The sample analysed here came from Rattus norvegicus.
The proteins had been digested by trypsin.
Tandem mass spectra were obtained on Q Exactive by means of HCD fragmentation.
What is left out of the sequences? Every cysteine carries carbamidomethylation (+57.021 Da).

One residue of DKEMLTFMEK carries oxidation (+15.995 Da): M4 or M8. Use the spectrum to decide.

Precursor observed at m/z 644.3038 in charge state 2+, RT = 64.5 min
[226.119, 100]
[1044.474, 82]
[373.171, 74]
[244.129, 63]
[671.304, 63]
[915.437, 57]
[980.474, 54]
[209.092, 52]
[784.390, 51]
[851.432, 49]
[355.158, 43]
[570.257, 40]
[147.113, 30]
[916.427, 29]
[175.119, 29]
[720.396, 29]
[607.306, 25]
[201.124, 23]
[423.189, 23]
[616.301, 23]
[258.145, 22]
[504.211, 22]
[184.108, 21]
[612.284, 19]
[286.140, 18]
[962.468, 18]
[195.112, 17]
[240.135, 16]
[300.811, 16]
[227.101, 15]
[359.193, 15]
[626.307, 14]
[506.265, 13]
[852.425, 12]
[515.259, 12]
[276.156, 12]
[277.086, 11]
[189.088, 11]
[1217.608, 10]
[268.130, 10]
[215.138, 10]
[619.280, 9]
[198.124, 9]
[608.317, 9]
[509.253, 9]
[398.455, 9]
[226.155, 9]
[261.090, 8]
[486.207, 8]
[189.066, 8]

A modification at M8 accounts for y_4 at 570.257, y_5 at 671.304 and y_6 at 784.390, whereas one at M4 does not. Modified at M8: DKEMLTFM(ox)EK.

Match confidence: 0.99
Fragment annotation: 226.119 = b_2-H2O | 1044.474 = y_8 | 373.171 = b_3 | 244.129 = b_2 | 671.304 = y_5 | 915.437 = y_7 | 980.474 = y_8-CH4SO | 784.390 = y_6 | 851.432 = y_7-CH4SO | 355.158 = b_3-H2O | 570.257 = y_4 | 147.113 = y_1 | 720.396 = y_6-CH4SO | 607.306 = y_5-CH4SO | 423.189 = y_3 | 258.145 = y_2-H2O | 504.211 = b_4 | 227.101 = b_2-NH3 | 359.193 = y_3-CH4SO | 276.156 = y_2 | 277.086 = int M(ox)E | 215.138 = int LT | 261.090 = int EM | 486.207 = b_4-H2O